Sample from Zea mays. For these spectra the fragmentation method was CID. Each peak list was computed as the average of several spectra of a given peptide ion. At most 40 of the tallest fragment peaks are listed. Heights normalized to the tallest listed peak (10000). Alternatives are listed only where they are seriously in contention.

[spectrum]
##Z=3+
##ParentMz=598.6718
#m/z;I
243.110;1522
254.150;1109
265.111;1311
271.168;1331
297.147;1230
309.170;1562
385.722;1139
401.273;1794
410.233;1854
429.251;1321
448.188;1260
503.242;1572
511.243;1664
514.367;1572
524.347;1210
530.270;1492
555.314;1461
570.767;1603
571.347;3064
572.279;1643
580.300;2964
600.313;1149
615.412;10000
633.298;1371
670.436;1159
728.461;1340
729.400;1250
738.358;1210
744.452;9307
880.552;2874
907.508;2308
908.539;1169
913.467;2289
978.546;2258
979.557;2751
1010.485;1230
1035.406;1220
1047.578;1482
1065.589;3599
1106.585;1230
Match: LGGISSTLSAYETLLLR
Chance of being right: 90%
Formula: C80H136N20O26
Bond coverage: 7 of 16
Residues the ladder does not order: L1-L8, L15-R17
Fragment ions:
* 401.27 = y3 +LLR
* 514.37 = y4 +L
* 615.41 = y5 +T
* 744.45 = y6 +E
* 907.51 = y7 +Y
* 978.55 = y8 +A
* 1065.59 = y9 +S
* 729.40 = b8
* 271.17 = y2-NH3
* 1047.58 = y9-H2O
* 410.23 = b5-H2O
* 979.56 = y8 isotope